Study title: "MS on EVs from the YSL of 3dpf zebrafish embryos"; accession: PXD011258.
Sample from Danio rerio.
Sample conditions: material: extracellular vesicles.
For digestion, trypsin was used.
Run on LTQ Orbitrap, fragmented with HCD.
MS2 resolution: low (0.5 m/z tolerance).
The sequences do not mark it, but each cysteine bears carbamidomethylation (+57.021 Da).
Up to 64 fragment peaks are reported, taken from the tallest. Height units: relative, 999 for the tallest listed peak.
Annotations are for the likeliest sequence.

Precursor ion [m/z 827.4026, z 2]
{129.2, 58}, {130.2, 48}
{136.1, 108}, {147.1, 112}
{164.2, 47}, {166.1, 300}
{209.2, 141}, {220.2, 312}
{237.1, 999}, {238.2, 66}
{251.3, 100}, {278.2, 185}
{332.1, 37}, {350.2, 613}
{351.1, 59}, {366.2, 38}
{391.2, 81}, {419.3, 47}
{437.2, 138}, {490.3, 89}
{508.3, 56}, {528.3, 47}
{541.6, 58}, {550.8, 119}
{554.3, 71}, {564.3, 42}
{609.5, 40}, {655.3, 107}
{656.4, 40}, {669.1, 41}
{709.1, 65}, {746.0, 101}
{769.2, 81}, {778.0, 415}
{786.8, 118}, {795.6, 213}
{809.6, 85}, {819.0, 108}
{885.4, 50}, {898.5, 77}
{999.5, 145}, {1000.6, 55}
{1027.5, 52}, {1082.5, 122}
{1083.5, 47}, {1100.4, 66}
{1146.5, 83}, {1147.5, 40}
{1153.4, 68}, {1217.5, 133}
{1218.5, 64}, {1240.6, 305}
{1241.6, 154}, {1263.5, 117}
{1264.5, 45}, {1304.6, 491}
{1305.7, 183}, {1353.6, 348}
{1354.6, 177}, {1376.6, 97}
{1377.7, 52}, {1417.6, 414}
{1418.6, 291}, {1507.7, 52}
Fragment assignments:
136.1	immonium Y
147.1	y1
209.2	a2
237.1	b2
278.2	y2
332.1	b3-H2O
350.2	b3
351.1	b3 isotope
391.2	y3
419.3	b4-H2O
437.2	b4
490.3	b5-H2O
508.3	b5
550.8	b10++
554.3	y4
609.5	y10++
655.3	y5 or b6
778.0	y13++
885.4	b8
898.5	y7
999.5	y8 or b9
1082.5	b10-H2O
1100.4	b10
1146.5	y9
1147.5	y9 isotope
1217.5	y10
1218.5	y10 isotope
1263.5	b11
1264.5	b11 isotope
1304.6	y11
1305.7	y11 isotope
1376.6	b12
1377.7	b12 isotope
1417.6	y12
1418.6	y12 isotope
1507.7	b13
Peptide call: VHLSAM[Oxidation]TENTYLMK
Confidence: 99%
Not ruled out: -
Modified residues: oxidation on M6 | Elemental formula: C71H116N18O23S2 | Precursor error: +0.3 ppm | Matched intensity: 65% | Bonds covered: 11 of 13 | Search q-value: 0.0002 | Source protein: Vitellogenin 5 precursor (vtg5, A0A8M1N6R0) | Protein positions: 58-71 | Taxon: Danio rerio | Order not fixed by the main ion series: M6-T7, N9-T10